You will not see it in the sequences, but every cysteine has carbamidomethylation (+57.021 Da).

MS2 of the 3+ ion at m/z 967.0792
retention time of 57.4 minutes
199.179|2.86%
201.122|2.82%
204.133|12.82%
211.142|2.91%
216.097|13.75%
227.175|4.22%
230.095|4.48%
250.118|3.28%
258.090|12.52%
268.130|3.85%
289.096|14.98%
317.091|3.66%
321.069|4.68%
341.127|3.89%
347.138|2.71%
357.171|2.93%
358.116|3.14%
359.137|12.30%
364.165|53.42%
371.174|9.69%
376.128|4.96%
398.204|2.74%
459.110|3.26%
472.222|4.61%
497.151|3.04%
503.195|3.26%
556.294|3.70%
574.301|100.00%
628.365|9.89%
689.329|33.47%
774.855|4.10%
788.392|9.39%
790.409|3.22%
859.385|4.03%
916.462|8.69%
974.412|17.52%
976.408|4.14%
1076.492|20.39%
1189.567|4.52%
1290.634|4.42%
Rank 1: SQCCSSLGAAWGSPCTLCQVDPICGK (high, 90%)
Molecular formula: C117H187N35O41S5
Calculated monoisotopic mass: 2898.2227 Da
Matched intensity: 82%
From protein: Fibrillin-1 (FBN1, P35555)
Species: Homo sapiens
Neutral mass: 2898.216 Da
Fragment matches: 204.133 is y2, 364.165 is y3, 574.301 is y5, 689.329 is y6, 788.392 is y7, 916.462 is y8, 1076.492 is y9, 1189.567 is y10, 1290.634 is y11, 216.097 is b2, 376.128 is b3, 347.138 is y3-NH3, 358.116 is b3-H2O, 201.122 is int. SL, 211.142 is int. PI, 230.095 is int. PC-CO, 258.090 is int. PC, 289.096 is int. QC, 321.069 is int. CC, 341.127 is int. PCT-H2O, 359.137 is int. PCT, 371.174 is int. PIC, 472.222 is int. PCTL, 503.195 is int. CQVD

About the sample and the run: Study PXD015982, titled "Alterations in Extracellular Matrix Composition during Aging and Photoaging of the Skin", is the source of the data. The sample was taken from Homo sapiens. Conditions of this sample: material: skin, hip; extract: cellular fraction (NaCl/CHAPS). Digestion of the proteins employed trypsin. These spectra were measured on LTQ Orbitrap Velos.